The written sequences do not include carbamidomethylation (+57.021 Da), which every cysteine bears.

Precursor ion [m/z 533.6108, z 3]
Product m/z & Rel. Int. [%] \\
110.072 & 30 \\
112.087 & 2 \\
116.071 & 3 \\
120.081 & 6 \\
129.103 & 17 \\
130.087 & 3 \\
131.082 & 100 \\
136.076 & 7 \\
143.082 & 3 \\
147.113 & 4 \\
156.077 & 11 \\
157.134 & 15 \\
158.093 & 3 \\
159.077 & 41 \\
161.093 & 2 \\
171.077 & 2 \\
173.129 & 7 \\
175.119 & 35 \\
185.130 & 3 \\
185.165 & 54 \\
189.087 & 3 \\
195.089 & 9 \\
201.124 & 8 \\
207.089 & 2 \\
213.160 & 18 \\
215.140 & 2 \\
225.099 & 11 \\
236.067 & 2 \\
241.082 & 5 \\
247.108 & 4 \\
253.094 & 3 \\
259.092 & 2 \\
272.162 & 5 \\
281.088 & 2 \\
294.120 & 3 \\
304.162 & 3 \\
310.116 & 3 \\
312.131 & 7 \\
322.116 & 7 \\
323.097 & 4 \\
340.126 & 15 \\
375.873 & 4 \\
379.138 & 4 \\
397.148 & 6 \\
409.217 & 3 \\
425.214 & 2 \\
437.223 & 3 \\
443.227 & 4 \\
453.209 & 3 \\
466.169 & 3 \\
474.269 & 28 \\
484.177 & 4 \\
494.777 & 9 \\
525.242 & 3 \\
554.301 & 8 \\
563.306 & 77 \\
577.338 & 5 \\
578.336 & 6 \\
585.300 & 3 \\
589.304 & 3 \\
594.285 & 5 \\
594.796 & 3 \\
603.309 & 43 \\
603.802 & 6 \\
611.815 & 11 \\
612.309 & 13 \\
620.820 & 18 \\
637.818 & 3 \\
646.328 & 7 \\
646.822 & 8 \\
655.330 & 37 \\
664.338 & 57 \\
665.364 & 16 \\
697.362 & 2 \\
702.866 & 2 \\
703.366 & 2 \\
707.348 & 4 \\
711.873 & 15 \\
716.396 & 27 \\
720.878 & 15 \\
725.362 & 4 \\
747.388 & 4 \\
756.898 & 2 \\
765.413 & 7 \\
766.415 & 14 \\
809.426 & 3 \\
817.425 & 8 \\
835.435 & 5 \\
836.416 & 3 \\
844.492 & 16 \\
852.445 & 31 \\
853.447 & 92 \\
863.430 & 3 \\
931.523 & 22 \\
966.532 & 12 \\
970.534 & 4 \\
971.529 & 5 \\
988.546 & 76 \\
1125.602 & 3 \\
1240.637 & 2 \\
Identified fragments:
* 175.119 = y1+ +R
* 304.162 = y2+ +E
* 474.269 = y4+ +GL
* 603.309 = y5+ +E
* 716.396 = y6+ +I
* 844.492 = y7+ +K
* 931.523 = y8+ +S
* 988.546 = y9+ +G
* 494.777 = y9++
* 1125.602 = y10+ +H
* 563.306 = y10++
* 1240.637 = y11+ +N[Deamidated]
* 620.820 = y11++
* 664.338 = y12++ +S
* 443.227 = y12+++
* 720.878 = y13++ +I
* 159.077 = b2+ +SA
* 272.162 = b3+ +I
* 158.093 = y1-NH3+
* 585.300 = y5-H2O+
* 970.534 = y9-H2O+
* 554.301 = y10-H2O++
* 611.815 = y11-H2O++
* 612.309 = y11-NH3++
* 655.330 = y12-H2O++
* 711.873 = y13-H2O++
* 747.388 = y14-H2O++
* 131.082 = a2+
* 157.134 = int. AI-CO
* 173.129 = int. IS-CO
* 185.130 = int. AI
* 195.089 = int. HG
* 201.124 = int. IS
* 225.099 = int. N[Deamidated]H-CO
* 253.094 = int. N[Deamidated]H
* 310.116 = int. N[Deamidated]HG
* 322.116 = int. SN[Deamidated]H-H2O
* 340.126 = int. SN[Deamidated]H
* 397.148 = int. SN[Deamidated]HG
* 453.209 = int. ISN[Deamidated]H
* 110.072 = imm. H
* 112.087 = imm. R-NH3
Suggested sequence: SAISN[Deamidated]HGSKIEGLER
Assignment confidence: 0.99
Monoisotopic mass: 1597.8060 Da | Mass error: +2.9 ppm | Source protein: Laminin subunit alpha-3 (LAMA3, Q16787) | Residues: 1879-1893 | Precursor neutral mass: 1597.811 Da | Order taken from the database: S1-A2, G12-L13

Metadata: Species of origin: Homo sapiens. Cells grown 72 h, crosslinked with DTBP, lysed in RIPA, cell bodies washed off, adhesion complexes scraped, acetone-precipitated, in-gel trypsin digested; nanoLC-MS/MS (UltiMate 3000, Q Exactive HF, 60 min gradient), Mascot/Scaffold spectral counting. Digestion of the proteins employed trypsin. What were the spectra measured on? Q Exactive HF.